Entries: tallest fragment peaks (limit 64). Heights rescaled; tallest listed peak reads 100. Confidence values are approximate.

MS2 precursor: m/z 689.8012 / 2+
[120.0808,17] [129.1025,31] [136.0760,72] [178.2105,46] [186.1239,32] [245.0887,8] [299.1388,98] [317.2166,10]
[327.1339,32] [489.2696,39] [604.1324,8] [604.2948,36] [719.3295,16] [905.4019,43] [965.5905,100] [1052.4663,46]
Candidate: YYFWDDGN[Deamidated]GLK
Match probability: 95%
Alternatives: none close
Mods: deamidation on N8; Calculated monoisotopic mass: 1377.5877 Da; Explained intensity: 69%; Bonds covered: 6 of 10; Measured neutral mass: 1377.588 Da; Order not shown by the fragments: G7-N8, G9-K11
Interpreted peaks:
* 317.2166 = y3
* 489.2696 = y5
* 604.2948 = y6
* 719.3295 = y7
* 905.4019 = y8
* 1052.4663 = y9
* 327.1339 = b2
* 129.1025 = y1-H2O
* 299.1388 = a2
* 120.0808 = imm. F
* 136.0760 = imm. Y

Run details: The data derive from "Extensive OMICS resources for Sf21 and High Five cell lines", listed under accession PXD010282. The study covers Spodoptera frugiperda and Trichoplusia ni. Sample conditions: strain: High Five; material: cells; extract: tryptic peptides, high pH reversed-phase prefractionated; method: MaxQuant Andromeda peak list, HCD FTMS. The digestion used trypsin. Peaks come from MaxQuant's processed lists, in which most multiply charged fragments are given as 1+.